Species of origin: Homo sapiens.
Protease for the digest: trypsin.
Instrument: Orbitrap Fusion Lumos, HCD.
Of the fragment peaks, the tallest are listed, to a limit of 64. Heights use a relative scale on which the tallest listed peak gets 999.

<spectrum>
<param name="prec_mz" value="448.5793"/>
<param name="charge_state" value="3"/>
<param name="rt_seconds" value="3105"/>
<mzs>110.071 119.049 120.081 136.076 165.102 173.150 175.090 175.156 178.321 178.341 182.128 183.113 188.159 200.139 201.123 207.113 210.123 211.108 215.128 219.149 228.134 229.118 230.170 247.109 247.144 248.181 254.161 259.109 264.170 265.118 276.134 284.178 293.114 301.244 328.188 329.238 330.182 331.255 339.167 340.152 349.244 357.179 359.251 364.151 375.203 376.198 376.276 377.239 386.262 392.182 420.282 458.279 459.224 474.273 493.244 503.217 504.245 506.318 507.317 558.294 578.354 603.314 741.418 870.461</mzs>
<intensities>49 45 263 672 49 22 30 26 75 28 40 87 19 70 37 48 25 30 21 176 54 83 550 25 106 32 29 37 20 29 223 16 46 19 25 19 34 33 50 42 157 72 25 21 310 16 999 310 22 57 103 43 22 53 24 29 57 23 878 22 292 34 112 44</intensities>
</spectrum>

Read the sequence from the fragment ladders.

The precursor at m/z 448.5793 with charge 3+ has a neutral mass of 1342.716 Da.

y ladder (C-terminus first), start = water + proton (19.018):
y1 376.276: +357.258 = K(+229.16)
y2 507.317: +131.041 = M
y3 578.354: +71.037 = A
y4 741.418: +163.064 = Y
y5 870.461: +129.043 = E
Last y ion to MH+: 473.26 = an unresolved gap

b ladder, read from the N-terminal end, beginning with a proton (1.007):
b2 247.144: +246.137 = possibly F + V (order not shown)
b3 375.203: +128.059 = Q
b4 474.273: +99.070 = V
b5 603.314: +129.041 = E

What the steps support is <gap 246.137>QVEYAMK[TMT6plex]; they leave the rest open.

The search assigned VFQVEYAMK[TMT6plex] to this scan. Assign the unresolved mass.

246.137: VF, 246.137 by calculation
The whole peptide comes to 1342.716 Da, against 1342.716 measured.

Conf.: 0.99
Peaks accounted for:
ion	m/z
y1	376.276
y2	507.317
y2²⁺	254.161
y3	578.354
y4	741.418
y5	870.461
b2	247.144
b3	375.203
b4	474.273
b5	603.314
y1-NH3	359.251
a2	219.149
int QV-CO	200.139
int VE-CO	201.123
int VE-H2O	211.108
int QV	228.134
int VE	229.118
int EY-CO	265.118
int FQ	276.134
int EY	293.114
int QVE-H2O	339.167
int QVE	357.179
int EYA	364.151
int VEY	392.182
int FQVE	504.245
imm(F)	120.081
imm(Y)	136.076
intact tag	230.170